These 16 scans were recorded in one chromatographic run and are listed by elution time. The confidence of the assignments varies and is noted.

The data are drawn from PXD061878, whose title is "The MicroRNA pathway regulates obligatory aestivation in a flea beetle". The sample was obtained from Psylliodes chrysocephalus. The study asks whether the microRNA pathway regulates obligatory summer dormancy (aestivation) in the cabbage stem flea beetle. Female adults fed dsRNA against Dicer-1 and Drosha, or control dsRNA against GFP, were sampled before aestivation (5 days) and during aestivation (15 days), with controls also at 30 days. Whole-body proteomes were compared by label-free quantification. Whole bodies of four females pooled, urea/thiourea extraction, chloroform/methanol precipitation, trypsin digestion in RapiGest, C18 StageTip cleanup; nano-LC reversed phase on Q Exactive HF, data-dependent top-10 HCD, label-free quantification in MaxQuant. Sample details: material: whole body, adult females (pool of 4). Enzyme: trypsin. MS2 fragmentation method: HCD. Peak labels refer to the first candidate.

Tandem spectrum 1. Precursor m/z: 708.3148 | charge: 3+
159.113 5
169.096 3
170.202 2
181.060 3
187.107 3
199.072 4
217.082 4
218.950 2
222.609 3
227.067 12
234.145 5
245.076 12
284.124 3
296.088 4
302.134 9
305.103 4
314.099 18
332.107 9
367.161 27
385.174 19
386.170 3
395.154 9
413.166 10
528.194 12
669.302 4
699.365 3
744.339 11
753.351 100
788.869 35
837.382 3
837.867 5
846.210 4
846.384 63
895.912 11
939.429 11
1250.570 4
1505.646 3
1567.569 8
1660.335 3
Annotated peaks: 753.35 [y13++], 846.38 [y15++], 788.87 [y14++], 314.10 [b3-H2O], 245.08 [b2], 227.07 [b2-H2O], 528.19 [b5-H2O], 939.43 [y17++], 744.34 [y13-H2O++], 895.91 [y16++], 413.17 [b4-H2O], 332.11 [b3], 302.13 [y5-H2O++], 837.87 [y15-NH3++], 159.11 [SV-CO internal], 234.15 [y2], 217.08 [a2], 1250.57 [y10], 669.30 [y11++], 837.38 [y15-H2O++], 284.12 [DAP internal], 169.10 [AP internal], 187.11 [SV internal]
Call: EDSVDAPASEDEKKEEESK as its M+1 isotope, probable, 90%
Calculated monoisotopic mass: 2120.9233 Da
Bonds covered: 8 of 18
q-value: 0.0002
Measured neutral mass: 2121.923 Da (M+1 peak)

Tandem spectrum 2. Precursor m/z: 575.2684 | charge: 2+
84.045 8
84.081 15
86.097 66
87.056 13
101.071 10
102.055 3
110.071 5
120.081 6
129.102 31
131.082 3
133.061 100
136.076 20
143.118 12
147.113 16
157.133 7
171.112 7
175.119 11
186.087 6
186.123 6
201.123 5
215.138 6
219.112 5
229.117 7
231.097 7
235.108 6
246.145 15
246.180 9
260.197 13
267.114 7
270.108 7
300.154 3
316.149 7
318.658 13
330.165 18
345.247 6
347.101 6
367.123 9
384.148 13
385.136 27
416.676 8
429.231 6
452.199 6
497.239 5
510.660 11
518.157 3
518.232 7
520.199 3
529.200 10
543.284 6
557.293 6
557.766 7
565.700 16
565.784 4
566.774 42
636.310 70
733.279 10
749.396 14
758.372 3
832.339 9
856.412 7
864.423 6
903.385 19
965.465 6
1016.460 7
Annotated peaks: 903.39 [b8], 87.06 [imm N], 175.12 [y1], 101.07 [imm Q], 832.34 [b7], 84.05 [imm E-H2O], 543.28 [y5], 235.11 [a2], 120.08 [imm F], 102.06 [imm E], 758.37 [y7]
Call: DFQTNPEAAR as its M+1 isotope, outside chance, 15%; or TVTQC[+57.0215]NEAAR, outside chance, 10%
Measured neutral mass: 1148.522 Da (M+1 peak)

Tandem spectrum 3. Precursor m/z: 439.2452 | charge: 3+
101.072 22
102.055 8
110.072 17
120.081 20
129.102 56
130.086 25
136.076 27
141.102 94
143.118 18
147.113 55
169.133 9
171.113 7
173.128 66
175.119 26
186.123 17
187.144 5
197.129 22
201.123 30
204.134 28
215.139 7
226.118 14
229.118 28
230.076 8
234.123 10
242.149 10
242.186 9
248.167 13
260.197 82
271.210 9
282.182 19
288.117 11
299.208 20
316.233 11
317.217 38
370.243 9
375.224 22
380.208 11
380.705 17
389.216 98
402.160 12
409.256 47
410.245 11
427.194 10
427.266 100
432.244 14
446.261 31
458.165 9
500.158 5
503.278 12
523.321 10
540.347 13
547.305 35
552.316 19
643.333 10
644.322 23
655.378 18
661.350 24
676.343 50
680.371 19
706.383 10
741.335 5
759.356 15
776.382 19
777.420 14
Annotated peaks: 427.27 [b3], 141.10 [b2-H2O++], 260.20 [y2], 129.10 [y1-H2O], 147.11 [y1], 409.26 [b3-H2O], 547.31 [y5], 446.26 [y4], 201.12 [ID-CO internal], 229.12 [ID internal], 130.09 [y1-NH3], 661.35 [y6], 644.32 [y6-NH3], 375.22 [y3], 101.07 [imm Q], 299.21 [b2], 282.18 [b2-NH3], 776.38 [y7], 655.38 [b5], 186.12 [b1], 759.36 [y7-NH3], 540.35 [b4], 402.16 [DNTA internal], 288.12 [TAD internal], 410.25 [b3-NH3], 523.32 [b4-NH3], 643.33 [y6-H2O], 242.15 [IQ internal], 242.19 [y2-H2O], 271.21 [a2], 230.08 [DN internal]
Call: [+57.0215]-KIQIDNTADIK, probable, 90%
Calculated monoisotopic mass: 1314.7143 Da
Precursor error: -0.4 ppm
Bonds covered: 10 of 10
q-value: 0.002
Measured neutral mass: 1314.714 Da

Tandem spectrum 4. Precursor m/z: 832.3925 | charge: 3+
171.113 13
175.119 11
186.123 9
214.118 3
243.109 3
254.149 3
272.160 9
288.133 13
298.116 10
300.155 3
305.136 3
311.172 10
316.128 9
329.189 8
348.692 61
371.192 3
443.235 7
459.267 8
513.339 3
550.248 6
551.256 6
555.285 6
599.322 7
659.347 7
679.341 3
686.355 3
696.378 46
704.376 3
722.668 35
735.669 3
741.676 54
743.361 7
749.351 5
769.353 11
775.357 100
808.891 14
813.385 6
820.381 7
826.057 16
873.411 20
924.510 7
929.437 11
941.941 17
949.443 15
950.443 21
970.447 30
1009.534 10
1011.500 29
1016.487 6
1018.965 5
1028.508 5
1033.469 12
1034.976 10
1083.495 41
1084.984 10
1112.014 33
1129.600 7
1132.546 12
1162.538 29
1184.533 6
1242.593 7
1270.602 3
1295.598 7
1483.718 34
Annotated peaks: 775.36 [y21+++], 741.68 [y20+++], 1083.50 [y19++], 1112.01 [y20++], 970.45 [y17++], 1162.54 [y21++], 873.41 [y15++], 941.94 [y16++], 826.06 [precursor-H2O+++], 808.89 [y14++], 171.11 [b2], 175.12 [y1], 1034.98 [y18++], 311.17 [b4-H2O], 272.16 [b3], 459.27 [y4], 743.36 [y13++], 1242.59 [y11], 659.35 [y6], 555.29 [b6], 1016.49 [y9], 749.35 [b8], 254.15 [b3-H2O], 300.16 [VEA internal], 371.19 [AEAV internal]
Call: GITGPEGHEMSRPEEVEAEAVNR as its M+1 isotope, secure, 99%
Calculated monoisotopic mass: 2493.1554 Da
Bonds covered: 14 of 22
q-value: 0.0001
Measured neutral mass: 2494.156 Da (M+1 peak)

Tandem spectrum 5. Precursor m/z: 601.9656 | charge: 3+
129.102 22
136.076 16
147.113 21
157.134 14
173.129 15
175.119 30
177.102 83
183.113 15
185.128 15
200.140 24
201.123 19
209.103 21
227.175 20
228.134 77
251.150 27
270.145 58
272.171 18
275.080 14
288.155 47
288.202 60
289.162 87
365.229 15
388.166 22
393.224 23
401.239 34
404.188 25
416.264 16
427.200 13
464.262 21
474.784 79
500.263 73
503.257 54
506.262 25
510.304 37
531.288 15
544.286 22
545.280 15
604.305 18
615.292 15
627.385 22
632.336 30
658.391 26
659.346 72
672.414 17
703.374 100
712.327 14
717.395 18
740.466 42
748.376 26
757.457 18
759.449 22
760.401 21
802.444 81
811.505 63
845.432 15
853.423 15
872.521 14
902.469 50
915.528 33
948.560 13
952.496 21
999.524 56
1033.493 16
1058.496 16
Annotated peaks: 289.16 [y2], 228.13 [b2], 659.35 [y6], 503.26 [y4], 175.12 [y1], 404.19 [y3], 200.14 [a2], 388.17 [INC[+57.0215] internal], 760.40 [y7], 1058.50 [y10-NH3], 615.29 [b5]
Call: ININC[+57.0215]INSNTGVVDNR as its M+1 isotope, secure, 98%
Calculated monoisotopic mass: 1801.8741 Da
Bonds covered: 8 of 15
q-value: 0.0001
Measured neutral mass: 1802.875 Da (M+1 peak)

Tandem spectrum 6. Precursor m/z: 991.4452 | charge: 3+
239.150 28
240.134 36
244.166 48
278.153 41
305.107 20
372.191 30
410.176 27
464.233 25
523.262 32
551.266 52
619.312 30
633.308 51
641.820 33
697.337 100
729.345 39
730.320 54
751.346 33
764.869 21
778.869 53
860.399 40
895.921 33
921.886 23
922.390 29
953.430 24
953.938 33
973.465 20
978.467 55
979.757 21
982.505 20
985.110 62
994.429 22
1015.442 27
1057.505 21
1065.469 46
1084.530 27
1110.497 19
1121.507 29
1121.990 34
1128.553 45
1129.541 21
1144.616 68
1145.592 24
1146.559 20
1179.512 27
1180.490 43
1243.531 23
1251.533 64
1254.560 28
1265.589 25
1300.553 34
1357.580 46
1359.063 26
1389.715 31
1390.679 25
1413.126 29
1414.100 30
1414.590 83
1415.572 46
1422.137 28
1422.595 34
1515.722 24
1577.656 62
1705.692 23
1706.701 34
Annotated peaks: 697.34 [b12++], 1414.59 [y12], 1251.53 [y11], 1577.66 [y13], 985.11 [precursor-NH3+++], 778.87 [b13++], 551.27 [y4], 633.31 [b11++], 1357.58 [y23++], 1065.47 [y9], 1128.55 [b10], 1180.49 [y10], 278.15 [y2], 860.40 [b14++], 729.35 [b6], 240.13 [b2-NH3], 1706.70 [y14 13C], 953.94 [b16++ 13C], 895.92 [b15++], 751.35 [y6], 372.19 [b3], 1121.51 [y19++], 922.39 [y15++ 13C], 1413.13 [y24-NH3++], 239.15 [b2-H2O], 464.23 [y3], 1265.59 [b11], 953.43 [b16++], 1705.69 [y14], 1243.53 [y21++], 921.89 [y15++], 994.43 [y8], 1057.51 [b9], 1110.50 [b19++]
Call: KQDLEDSLQAHQYYADANEAESWMK as its M+2 isotope, secure, 99%
Calculated monoisotopic mass: 2969.3138 Da
Bonds covered: 17 of 24
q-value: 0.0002
Measured neutral mass: 2971.314 Da (M+2 peak)

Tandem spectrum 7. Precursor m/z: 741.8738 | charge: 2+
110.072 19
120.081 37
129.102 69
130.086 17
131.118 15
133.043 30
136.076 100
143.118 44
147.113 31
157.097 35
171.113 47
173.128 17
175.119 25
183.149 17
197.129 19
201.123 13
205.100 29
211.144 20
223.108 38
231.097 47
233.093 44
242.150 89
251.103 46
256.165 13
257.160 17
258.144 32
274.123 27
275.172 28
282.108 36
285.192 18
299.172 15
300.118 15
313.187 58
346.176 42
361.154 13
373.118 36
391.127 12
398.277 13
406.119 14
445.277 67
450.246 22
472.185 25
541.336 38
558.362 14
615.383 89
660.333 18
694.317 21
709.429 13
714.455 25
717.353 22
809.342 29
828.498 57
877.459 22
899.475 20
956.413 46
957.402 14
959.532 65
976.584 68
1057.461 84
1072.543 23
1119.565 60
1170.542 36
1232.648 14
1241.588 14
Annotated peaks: 242.15 [b3], 1057.46 [y8], 313.19 [b4], 171.11 [b2], 956.41 [y7], 143.12 [a2], 120.08 [imm F], 1170.54 [y9], 809.34 [y6], 175.12 [y1], 450.25 [y3], 694.32 [y5], 285.19 [a4], 1241.59 [y10], 256.17 [IAA internal]
Call: GIAALTFDEDFQR, probable, 90%
Calculated monoisotopic mass: 1481.7151 Da
Precursor error: +12.1 ppm
Bonds covered: 9 of 12
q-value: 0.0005
Measured neutral mass: 1481.733 Da

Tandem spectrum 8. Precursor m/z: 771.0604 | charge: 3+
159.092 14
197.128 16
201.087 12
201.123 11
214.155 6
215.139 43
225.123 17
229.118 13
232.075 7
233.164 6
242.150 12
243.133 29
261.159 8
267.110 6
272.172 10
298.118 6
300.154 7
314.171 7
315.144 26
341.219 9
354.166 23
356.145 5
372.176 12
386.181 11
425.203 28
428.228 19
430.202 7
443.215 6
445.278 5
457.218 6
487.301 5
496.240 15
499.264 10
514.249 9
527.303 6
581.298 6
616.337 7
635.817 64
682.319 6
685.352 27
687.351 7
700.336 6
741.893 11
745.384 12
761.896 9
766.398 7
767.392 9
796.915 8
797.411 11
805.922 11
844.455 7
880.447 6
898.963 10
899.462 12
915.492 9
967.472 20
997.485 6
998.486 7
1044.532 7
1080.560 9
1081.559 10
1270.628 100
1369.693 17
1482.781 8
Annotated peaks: 1270.63 [y11], 635.82 [y11++], 215.14 [a2], 243.13 [b2], 425.20 [b4-H2O], 685.35 [y12++], 315.14 [WQ internal], 354.17 [b3-H2O], 428.23 [WQI internal], 225.12 [b2-H2O], 1369.69 [y12], 197.13 [VP internal], 496.24 [b5-H2O], 159.09 [imm W], 229.12 [VE internal], 745.38 [y6], 899.46 [y15++ 13C], 242.15 [QI internal], 201.09 [EA internal], 372.18 [b3], 386.18 [AWQ internal], 741.89 [y13++], 797.41 [y14-NH3++], 805.92 [y14++], 201.12 [VE-CO internal], 898.96 [y15++], 499.26 [AWQI internal], 272.17 [y2], 514.25 [b5], 915.49 [y8], 341.22 [QIV internal], 796.92 [y14-H2O++], 1482.78 [y13], 314.17 [LEA internal], 300.15 [EAV internal], 844.46 [y7], 1044.53 [y9], 616.34 [y5], 214.16 [QI-CO internal], 443.22 [b4], 682.32 [b6-H2O], 457.22 [AAWQ internal], 700.34 [b6], 356.15 [PEE internal], 487.30 [y4]
Call: ELEAAWQIVPEEAVEESKPR as its M+1 isotope, secure, 99%
Calculated monoisotopic mass: 2309.1539 Da
Bonds covered: 15 of 19
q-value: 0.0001
Measured neutral mass: 2310.159 Da (M+1 peak)

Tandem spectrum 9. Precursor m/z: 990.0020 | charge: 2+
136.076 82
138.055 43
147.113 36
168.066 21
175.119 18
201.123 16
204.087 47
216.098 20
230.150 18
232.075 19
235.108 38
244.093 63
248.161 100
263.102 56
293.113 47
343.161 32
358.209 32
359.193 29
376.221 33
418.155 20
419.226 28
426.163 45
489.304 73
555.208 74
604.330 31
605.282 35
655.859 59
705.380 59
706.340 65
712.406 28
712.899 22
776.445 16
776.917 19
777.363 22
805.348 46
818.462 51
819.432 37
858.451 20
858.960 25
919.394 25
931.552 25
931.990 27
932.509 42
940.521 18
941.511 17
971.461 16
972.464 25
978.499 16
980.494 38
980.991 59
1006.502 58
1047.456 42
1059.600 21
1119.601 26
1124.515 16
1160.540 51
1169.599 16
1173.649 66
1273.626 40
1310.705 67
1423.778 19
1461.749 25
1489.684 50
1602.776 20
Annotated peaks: 248.16 [y2], 136.08 [imm Y], 555.21 [b4], 489.30 [y4], 1310.71 [y11], 1173.65 [y10], 705.38 [y6], 655.86 [y11++], 980.99 [precursor-NH3++], 263.10 [b2], 818.46 [y7], 1160.54 [b9], 1489.68 [b12], 293.11 [YE internal], 805.35 [b6], 426.16 [b3], 1047.46 [b8], 1273.63 [b10], 235.11 [a2], 980.49 [precursor-H2O++], 147.11 [y1], 376.22 [y3], 358.21 [y3-H2O], 604.33 [y5], 359.19 [y3-NH3], 712.41 [y12++], 931.99 [y15++], 919.39 [b7], 858.96 [y14++ 13C], 931.55 [y8], 1059.60 [y9], 1602.78 [b13], 858.45 [y14++], 776.92 [y13++], 1423.78 [y12], 230.15 [y2-H2O]
Call: DFYELHNQLLTDLQTK as its M+1 isotope, secure, 99%
Calculated monoisotopic mass: 1976.9844 Da
Bonds covered: 15 of 15
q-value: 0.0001
Measured neutral mass: 1977.989 Da (M+1 peak)

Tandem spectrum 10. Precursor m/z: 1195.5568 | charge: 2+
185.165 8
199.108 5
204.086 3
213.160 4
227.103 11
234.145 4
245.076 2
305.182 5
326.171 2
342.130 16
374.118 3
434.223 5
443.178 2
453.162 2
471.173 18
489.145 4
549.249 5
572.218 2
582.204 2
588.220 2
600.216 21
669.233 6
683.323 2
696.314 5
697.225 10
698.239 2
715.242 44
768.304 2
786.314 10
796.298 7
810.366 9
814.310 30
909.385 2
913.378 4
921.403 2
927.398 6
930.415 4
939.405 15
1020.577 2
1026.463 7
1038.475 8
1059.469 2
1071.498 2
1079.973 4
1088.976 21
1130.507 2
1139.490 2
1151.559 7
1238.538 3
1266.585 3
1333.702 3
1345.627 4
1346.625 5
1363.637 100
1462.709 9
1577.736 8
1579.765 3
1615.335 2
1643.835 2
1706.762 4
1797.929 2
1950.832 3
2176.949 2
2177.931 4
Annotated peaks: 1363.64 [y12], 715.24 [PEDEED internal], 600.22 [PEDEE internal], 1088.98 [y19++], 471.17 [PEDE internal], 342.13 [PED internal], 939.41 [y8], 227.10 [PE internal], 810.37 [y7], 1462.71 [y13], 185.17 [a2], 1038.48 [y9], 1577.74 [y14], 1026.46 [b9], 1151.56 [y10], 927.40 [b8], 305.18 [y3], 1346.63 [y12-NH3], 549.25 [y5], 434.22 [y4], 696.31 [y6], 199.11 [PE-CO internal], 1079.97 [y19-H2O++], 1706.76 [y15], 213.16 [b2], 234.15 [y2], 1345.63 [y12-H2O], 489.15 [DEED internal], 1266.59 [y11], 1238.54 [b11], 374.12 [EDE internal], 1950.83 [y17], 2176.95 [y19], 245.08 [ED internal], 326.17 [VPE internal], 683.32 [b6], 921.40 [y8-H2O], 909.39 [b8-H2O]
Call: IVPEDEEDVPDLVENFDEASK as its M+1 isotope, secure, 99%
Calculated monoisotopic mass: 2388.0856 Da
Bonds covered: 16 of 20
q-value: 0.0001
Measured neutral mass: 2389.099 Da (M+1 peak)

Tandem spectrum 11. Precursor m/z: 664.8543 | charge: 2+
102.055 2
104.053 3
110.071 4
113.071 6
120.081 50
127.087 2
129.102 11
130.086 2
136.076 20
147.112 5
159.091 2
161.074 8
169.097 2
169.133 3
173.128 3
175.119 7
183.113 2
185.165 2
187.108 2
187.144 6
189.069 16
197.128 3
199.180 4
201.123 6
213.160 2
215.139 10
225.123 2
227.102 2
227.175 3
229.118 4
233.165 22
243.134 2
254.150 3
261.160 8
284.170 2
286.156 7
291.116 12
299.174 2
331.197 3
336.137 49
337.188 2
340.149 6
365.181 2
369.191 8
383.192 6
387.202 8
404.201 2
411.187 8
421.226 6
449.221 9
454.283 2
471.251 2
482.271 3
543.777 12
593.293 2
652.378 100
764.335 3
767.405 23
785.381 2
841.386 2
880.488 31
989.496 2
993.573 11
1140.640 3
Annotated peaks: 652.38 [y6], 120.08 [imm F], 336.14 [b3], 880.49 [y8], 767.41 [y7], 233.17 [FI-CO internal], 189.07 [b2], 993.57 [y9], 449.22 [b4], 261.16 [FI internal], 161.07 [a2], 175.12 [y1], 421.23 [a4], 201.12 [ID-CO internal], 199.18 [II-CO internal], 229.12 [ID internal], 104.05 [imm M], 1140.64 [y10], 227.18 [II internal], 365.18 [PN[-17.0265]GI internal]
Call: GMFIIDPN[-17.0265]GILR, uncertain, 60%
Measured neutral mass: 1327.694 Da

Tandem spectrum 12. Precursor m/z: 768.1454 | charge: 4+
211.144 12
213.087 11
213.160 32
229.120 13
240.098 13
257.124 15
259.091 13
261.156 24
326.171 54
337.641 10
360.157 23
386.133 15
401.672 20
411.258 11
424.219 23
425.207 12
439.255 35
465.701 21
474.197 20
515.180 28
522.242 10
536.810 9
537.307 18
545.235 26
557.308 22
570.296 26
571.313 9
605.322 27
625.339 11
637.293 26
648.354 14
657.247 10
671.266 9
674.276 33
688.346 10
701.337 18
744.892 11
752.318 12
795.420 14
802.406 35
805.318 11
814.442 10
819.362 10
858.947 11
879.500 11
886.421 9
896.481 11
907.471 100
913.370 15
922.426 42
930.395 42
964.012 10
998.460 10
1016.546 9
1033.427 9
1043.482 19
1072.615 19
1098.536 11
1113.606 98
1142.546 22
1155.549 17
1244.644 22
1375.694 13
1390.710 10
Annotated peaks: 907.47 [y15++], 1113.61 [y9], 326.17 [LPD internal], 439.26 [LPID internal], 802.41 [y13++], 674.28 [PDFNAE internal], 213.16 [b2], 605.32 [y15+++], 570.30 [PIDLM internal], 545.24 [PDFNA internal], 261.16 [y2], 360.16 [PDF internal], 424.22 [y3], 557.31 [y9++], 1244.64 [y10], 1142.55 [b10], 474.20 [PDFN internal], 537.31 [y4], 701.34 [PIDLMM internal], 1375.69 [y11], 858.95 [y14++], 744.89 [y12++], 879.50 [y7], 964.01 [y16++], 688.35 [y11++], 886.42 [b8], 1016.55 [y8]
Call: VLPDFNAEQQLPIDLMMPHTQILYNK as its M+1 isotope, secure, 99%
Calculated monoisotopic mass: 3067.5511 Da
Bonds covered: 15 of 25
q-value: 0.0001
Measured neutral mass: 3068.552 Da (M+1 peak)

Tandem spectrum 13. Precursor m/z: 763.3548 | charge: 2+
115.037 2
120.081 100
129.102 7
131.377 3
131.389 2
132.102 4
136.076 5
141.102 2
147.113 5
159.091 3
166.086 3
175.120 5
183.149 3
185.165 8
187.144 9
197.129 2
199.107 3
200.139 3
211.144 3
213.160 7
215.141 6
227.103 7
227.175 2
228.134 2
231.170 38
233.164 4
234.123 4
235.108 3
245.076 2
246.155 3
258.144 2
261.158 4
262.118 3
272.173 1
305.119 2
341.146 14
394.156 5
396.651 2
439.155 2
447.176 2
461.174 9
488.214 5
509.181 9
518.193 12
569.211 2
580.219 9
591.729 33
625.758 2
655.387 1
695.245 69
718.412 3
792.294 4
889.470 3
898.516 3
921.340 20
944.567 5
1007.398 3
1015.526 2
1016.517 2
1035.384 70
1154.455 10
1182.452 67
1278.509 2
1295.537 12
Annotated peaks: 120.08 [imm F], 1035.38 [b9], 695.25 [b6], 1182.45 [b10], 231.17 [y2], 591.73 [b10++], 921.34 [b8], 341.15 [PEN internal], 1295.54 [b11], 518.19 [b9++], 1154.46 [a10], 509.18 [b4], 461.17 [b8++], 580.22 [b5], 213.16 [y2-H2O], 227.10 [PE internal], 488.21 [PENF internal], 394.16 [b3], 261.16 [FI internal], 792.29 [b7], 234.12 [NF-CO internal], 233.16 [FI-CO internal], 132.10 [y1], 199.11 [PE-CO internal], 262.12 [NF internal], 396.65 [b7++], 439.16 [HDAD internal], 1278.51 [b11-NH3]
Call: C[+39.9949]IHDADPENFIVL, favoured, 70%
Measured neutral mass: 1524.695 Da

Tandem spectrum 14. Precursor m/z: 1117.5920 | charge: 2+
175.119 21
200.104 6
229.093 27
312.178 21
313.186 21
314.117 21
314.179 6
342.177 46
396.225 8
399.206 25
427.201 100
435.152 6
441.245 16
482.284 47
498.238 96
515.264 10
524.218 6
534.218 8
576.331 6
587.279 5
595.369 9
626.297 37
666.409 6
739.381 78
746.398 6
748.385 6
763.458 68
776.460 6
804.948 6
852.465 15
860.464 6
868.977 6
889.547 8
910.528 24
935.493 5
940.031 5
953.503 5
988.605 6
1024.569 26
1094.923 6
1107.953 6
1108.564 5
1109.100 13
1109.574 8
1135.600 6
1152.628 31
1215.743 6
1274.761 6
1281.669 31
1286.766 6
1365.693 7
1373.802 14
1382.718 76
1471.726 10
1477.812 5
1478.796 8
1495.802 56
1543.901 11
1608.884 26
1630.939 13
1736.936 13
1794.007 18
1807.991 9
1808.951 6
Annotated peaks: 427.20 [b4], 498.24 [b5], 739.38 [b7], 1382.72 [y12], 763.46 [y7], 1495.80 [y13], 482.28 [y4], 626.30 [b6], 1281.67 [y11], 1152.63 [y10], 1608.88 [y14], 1024.57 [y9], 399.21 [a4], 910.53 [y8], 313.19 [LAQ internal], 314.12 [b3], 312.18 [y2], 175.12 [y1], 852.47 [b8], 1736.94 [y15], 1471.73 [b13], 595.37 [y5], 1807.99 [y16], 1365.69 [y12-NH3], 200.10 [AQ internal], 868.98 [y15++], 666.41 [y6], 1135.60 [y10-NH3], 804.95 [y14++], 860.46 [y15-NH3++], 935.49 [b9-H2O]
Call: C[+39.9949]VALAQLLTEQNFPAIGIHR, favoured, 70%
Measured neutral mass: 2233.169 Da

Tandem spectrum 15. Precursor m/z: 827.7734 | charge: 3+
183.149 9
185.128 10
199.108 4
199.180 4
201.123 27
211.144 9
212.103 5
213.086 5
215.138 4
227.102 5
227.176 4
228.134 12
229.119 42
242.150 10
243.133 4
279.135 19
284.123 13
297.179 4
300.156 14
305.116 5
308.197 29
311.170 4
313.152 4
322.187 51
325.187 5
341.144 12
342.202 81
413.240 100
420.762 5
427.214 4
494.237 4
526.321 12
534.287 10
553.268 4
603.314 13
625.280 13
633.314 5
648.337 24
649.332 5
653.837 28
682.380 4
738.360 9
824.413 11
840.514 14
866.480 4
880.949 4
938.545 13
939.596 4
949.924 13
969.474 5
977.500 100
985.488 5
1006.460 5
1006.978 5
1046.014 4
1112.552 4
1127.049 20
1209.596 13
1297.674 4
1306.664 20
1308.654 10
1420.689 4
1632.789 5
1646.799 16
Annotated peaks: 413.24 [b4], 977.50 [y17++], 342.20 [b3], 322.19 [y2], 229.12 [b2], 308.20 [IPP internal], 653.84 [y11++], 201.12 [a2], 648.34 [PPLPEN internal], 1306.66 [y11], 1646.80 [y14], 625.28 [y5], 1209.60 [y10], 526.32 [b5], 341.14 [PEN internal], 185.13 [IA internal], 738.36 [y6], 211.14 [IP internal], 183.15 [IP-CO internal], 227.10 [PE internal], 212.10 [NP internal], 494.24 [y4], 199.18 [LI-CO internal], 1420.69 [y12], 227.18 [LI internal], 1112.55 [y9], 199.11 [PE-CO internal]
Call: DLIAIPPLPENPPNFLIMGDFR as its M+2 isotope, secure, 99%
Calculated monoisotopic mass: 2478.2981 Da
Bonds covered: 13 of 21
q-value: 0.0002
Measured neutral mass: 2480.298 Da (M+2 peak)

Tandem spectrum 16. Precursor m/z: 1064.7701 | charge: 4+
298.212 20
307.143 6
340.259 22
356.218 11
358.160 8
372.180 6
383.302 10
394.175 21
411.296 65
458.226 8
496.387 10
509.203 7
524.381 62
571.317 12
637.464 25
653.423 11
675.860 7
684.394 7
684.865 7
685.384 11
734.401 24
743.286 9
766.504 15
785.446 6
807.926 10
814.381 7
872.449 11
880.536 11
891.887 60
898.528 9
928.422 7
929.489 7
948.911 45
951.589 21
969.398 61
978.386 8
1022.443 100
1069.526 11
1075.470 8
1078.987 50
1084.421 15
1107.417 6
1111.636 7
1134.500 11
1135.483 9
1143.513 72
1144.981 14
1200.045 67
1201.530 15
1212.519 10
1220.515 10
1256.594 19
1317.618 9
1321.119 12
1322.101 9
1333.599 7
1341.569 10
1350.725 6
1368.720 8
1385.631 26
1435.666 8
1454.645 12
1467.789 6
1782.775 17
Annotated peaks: 1022.44 [y17++], 1143.51 [y19++], 1200.05 [y20++], 411.30 [b4], 524.38 [b5], 969.40 [y8], 891.89 [y15++], 1078.99 [y18++], 948.91 [y16++], 1385.63 [y23++], 637.46 [b6], 340.26 [b3], 951.59 [b9], 394.18 [y3], 298.21 [ILA internal], 1256.59 [y21++], 1782.78 [y15], 1084.42 [y9], 766.50 [b7], 1454.65 [y12], 1321.12 [y22++], 356.22 [IIE internal], 1134.50 [y19-H2O++], 383.30 [a4], 1212.52 [y10], 1341.57 [y11], 496.39 [a5], 358.16 [VEE internal], 1368.72 [b13-H2O], 509.20 [y4], 1467.79 [b14-H2O], 307.14 [y2]
Call: IILAIIENAC[+57.0215]SSTVEEILELFNPC[+57.0215]ALEKDPESFDSC[+57.0215]K as its M+1 isotope, secure, 99%
Calculated monoisotopic mass: 4254.0422 Da
Bonds covered: 23 of 36
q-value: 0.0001
Measured neutral mass: 4255.051 Da (M+1 peak)